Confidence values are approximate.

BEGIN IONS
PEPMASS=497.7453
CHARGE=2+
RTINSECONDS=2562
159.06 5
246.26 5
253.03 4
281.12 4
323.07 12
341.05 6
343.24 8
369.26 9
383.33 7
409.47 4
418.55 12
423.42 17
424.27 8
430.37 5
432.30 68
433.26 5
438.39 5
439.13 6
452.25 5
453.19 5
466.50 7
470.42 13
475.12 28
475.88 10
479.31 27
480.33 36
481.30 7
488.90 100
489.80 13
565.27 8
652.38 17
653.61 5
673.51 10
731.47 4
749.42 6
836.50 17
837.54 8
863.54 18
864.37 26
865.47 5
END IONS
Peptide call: TGYKDSPNL [0.99]
Mods: none
Formula: C43H67N11O16
Calculated monoisotopic mass: 993.4767 Da
Bond coverage: 6 of 8
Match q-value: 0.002
Neutral mass: 993.476 Da
Cleavage: one end was not made by the enzyme
Order not shown by the fragments: T1-G2, K4-D5
Interpreted peaks: {"b2": 159.06, "y2": 246.26, "y3": 343.24, "y4": 430.37, "b4-18 or b8^2": 432.30, "precursor-18^2": 488.90, "b5": 565.27, "b6": 652.38, "y6": 673.51, "b7-18": 731.47, "b7": 749.42, "y7": 836.50, "y7 13C": 837.54, "b8": 863.54}

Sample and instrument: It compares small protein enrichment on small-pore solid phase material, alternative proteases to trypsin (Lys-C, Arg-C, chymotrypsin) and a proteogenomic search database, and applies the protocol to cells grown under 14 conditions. Experimental condition: organism: Bacillus subtilis; strain: 168 trp+; material: cells; extract: Arg-C digest; method: LTQ Orbitrap Elite, CID. The peptides come from proteins digested with trypsin. Dissociation method: CID. Fragment masses are of low resolution, good to about 0.5 m/z.